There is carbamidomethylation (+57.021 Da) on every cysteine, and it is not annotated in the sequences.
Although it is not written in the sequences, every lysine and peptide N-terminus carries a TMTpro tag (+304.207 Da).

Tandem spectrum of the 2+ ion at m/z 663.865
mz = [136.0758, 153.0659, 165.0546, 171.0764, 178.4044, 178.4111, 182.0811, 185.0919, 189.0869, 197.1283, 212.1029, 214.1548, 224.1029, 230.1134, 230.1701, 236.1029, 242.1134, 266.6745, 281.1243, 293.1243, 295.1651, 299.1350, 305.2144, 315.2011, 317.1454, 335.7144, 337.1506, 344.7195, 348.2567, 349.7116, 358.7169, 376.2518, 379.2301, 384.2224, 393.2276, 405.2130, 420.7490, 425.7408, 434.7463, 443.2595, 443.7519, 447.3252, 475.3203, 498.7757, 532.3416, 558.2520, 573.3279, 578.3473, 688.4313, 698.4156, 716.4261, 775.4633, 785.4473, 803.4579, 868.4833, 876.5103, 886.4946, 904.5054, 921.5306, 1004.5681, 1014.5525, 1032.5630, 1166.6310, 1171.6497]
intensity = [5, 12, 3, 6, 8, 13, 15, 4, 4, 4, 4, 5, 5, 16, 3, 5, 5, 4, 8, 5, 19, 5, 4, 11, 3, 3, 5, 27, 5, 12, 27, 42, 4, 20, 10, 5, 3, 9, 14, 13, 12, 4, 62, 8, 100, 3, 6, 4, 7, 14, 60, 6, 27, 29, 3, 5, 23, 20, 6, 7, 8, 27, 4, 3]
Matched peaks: {"y1": 182.08, "y2": 295.17, "b1": 376.25, "b2": 475.32, "b3": 532.34, "b5": 716.43, "b6": 803.46, "b7": 904.51, "b8": 1032.56, "y3-H2O": 405.21, "b5-H2O": 698.42, "b6-H2O": 785.45, "b7-H2O": 886.49, "b8-H2O": 1014.55, "a1": 348.26, "a2": 447.33, "a5": 688.43, "a6": 775.46, "a7": 876.51, "a8": 1004.57, "internal ST-H2O": 171.08, "internal PS": 185.09, "internal ST": 189.09, "internal TQ-H2O": 212.10, "internal GPS-H2O": 224.10, "internal TQ": 230.11, "internal GPS": 242.11, "internal STQ-H2O": 299.14, "internal STQ": 317.15, "immonium Y": 136.08, "whole tag": 305.21}
Candidates:
- AVGPSSTQLY (confident, 99%)
Modifications: only the fixed ones
Theoretical neutral mass: 1325.7152 Da
Cleavages seen: 8 of 9
Organism: Homo sapiens
Termini: one end was not made by the enzyme

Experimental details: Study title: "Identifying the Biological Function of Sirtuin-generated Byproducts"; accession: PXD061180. This sample is of Homo sapiens origin. The proteins were cleaved with trypsin. The fragmentation method was HCD, and the measurements were made on Orbitrap Fusion Lumos.